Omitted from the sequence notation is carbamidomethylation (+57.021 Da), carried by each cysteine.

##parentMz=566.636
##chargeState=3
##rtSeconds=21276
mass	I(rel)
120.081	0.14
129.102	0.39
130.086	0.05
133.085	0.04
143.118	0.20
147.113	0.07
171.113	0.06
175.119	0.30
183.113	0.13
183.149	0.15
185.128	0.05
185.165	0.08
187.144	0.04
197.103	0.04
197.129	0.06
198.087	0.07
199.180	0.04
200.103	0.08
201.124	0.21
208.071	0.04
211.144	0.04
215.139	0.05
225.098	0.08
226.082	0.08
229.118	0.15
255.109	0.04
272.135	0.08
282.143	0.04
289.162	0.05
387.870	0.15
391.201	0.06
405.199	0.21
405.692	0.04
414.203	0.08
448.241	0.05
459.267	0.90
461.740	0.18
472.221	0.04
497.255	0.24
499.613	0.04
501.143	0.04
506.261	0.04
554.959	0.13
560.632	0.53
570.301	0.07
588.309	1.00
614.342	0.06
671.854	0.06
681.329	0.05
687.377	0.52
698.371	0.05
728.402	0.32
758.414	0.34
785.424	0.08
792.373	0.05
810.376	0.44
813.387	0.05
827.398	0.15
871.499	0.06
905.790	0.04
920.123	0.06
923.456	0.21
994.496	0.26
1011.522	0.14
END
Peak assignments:
y5 588.309
y4 459.267
prec-H2O(3+) 560.632
y6 687.377
b7-NH3 810.376
y7 758.414
y13(2+) 728.402
y1 175.119
b9-NH3 994.496
b9-H2O(2+) 497.255
internal-LD-CO 201.124
b7-H2O(2+) 405.199
b8-NH3 923.456
internal-AV-CO 143.118
b8-H2O(2+) 461.740
b7 827.398
internal-LD 229.118
b9 1011.522
b7(2+) 414.203
y2-NH3 272.135
y14(2+) 785.424
b2-H2O 225.098
b2-NH3 226.082
y5-H2O 570.301
y12(2+) 671.854
y8 871.499
internal-AV 171.113
y11(2+) 614.342
internal-IA 185.128
y2 289.162
y12(3+) 448.241
b6-NH3 681.329
b7-NH3(2+) 405.692
b9(2+) 506.261
Peptide candidates:
1. QNLDRAEIAVEGLNR: 0.99
Chemical formula: C70H120N24O25
Calculated mass: 1696.8856 Da
Intensity explained: 76%
Bonds covered: 11 of 14
Order taken from the database: R5-E7, G12-L13

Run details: The biological material was derived from Trichoplax sp. H2. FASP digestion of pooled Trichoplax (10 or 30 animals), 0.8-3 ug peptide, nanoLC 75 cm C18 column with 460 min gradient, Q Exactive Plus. Experimental condition: material: whole animals. Protease for the digest: trypsin. Peptides were fragmented with HCD.